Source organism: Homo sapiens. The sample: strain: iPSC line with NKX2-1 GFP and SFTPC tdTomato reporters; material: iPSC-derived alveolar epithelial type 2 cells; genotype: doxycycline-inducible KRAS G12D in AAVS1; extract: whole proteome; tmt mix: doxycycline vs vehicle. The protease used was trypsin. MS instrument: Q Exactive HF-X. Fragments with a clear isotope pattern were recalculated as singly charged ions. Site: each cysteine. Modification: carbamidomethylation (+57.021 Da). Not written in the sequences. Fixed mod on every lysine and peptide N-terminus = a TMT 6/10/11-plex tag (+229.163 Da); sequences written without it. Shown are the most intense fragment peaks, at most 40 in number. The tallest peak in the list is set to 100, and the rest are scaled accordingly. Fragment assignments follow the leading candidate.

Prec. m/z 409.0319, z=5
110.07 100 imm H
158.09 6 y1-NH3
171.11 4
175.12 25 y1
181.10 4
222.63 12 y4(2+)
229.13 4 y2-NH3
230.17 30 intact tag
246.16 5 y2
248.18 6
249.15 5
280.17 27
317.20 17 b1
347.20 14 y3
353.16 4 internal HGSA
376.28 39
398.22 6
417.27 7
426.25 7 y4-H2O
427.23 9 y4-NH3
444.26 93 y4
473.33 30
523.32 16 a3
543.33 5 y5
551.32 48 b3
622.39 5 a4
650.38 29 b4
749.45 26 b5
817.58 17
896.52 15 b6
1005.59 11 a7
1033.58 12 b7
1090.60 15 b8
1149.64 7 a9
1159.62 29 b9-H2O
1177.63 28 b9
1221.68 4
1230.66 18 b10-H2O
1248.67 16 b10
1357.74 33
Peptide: SPHVVFHGSAHLVPTAR (very high)
Modified residues: only the fixed ones
Calculated monoisotopic mass: 2040.1220 Da
Precursor mass error: +0.5 ppm
Matched intensity: 77%
Bonds covered: 14 of 16
Source protein: Obscurin-like protein 1 (OBSL1, O75147)
Residues: 601-617
Protein's organism: Homo sapiens
Precursor neutral mass: 2040.123 Da
Stretches of unproven order: P2-H3, H11-L12